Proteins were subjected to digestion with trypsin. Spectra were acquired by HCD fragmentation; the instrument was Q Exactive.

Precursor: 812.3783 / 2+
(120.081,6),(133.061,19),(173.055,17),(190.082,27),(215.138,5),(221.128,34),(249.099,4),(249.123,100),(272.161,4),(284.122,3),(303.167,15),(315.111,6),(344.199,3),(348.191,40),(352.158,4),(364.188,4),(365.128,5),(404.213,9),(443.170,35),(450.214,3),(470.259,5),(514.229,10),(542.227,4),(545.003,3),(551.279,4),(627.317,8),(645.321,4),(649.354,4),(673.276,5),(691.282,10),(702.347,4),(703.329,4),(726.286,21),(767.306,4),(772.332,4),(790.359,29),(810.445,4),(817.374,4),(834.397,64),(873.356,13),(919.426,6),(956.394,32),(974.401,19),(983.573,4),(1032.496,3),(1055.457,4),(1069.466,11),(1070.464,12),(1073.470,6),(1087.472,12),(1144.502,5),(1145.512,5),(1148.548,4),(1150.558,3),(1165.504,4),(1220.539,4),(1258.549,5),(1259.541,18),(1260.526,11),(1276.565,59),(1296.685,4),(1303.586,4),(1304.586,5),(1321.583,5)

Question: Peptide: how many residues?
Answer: Length: 15 residues.

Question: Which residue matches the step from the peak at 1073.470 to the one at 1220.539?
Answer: The spacing of 147.069 matches phenylalanine (F), whose residue mass is 147.068.

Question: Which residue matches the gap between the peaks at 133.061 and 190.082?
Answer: The separation is 57.021, consistent with glycine (G) at residue mass 57.021.

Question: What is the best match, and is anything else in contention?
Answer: TFVPGC(cam)QPGEFTLGN
Posterior probability: 99%
Runners-up: n/a

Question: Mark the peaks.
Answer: 249.123 [b2]; 834.397 [y8]; 1276.565 [y12]; 348.191 [b3]; 443.170 [int PGC(cam)Q]; 221.128 [a2]; 790.359 [b7]; 190.082 [y2]; 133.061 [y1]; 1259.541 [y12-NH3]; 173.055 [y2-NH3]; 303.167 [y3]; 404.213 [y4]; 315.111 [int PGC(cam)]; 120.081 [imm F]; 1073.470 [b10]; 215.138 [int TL]; 1321.583 [b12]; 1258.549 [y12-H2O]; 1304.586 [b12-H2O M+1]; 817.374 [y8-NH3]; 551.279 [y5]; 1055.457 [b10-H2O]; 272.161 [int TLG]; 645.321 [int PGEFTL]; 1303.586 [b12-H2O]; 1220.539 [b11]; 284.122 [int PGE]; 344.199 [int FVP]

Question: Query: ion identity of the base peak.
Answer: The peak at m/z 249.123 is the ion b2, which here means the first 2 residues (TF), charge 1+.

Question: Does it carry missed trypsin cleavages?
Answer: Zero.

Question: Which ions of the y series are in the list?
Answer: y1, y2, y3, y4, y5, y8 and y12.

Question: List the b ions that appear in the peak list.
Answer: b2, b3, b7, b10, b11 and b12.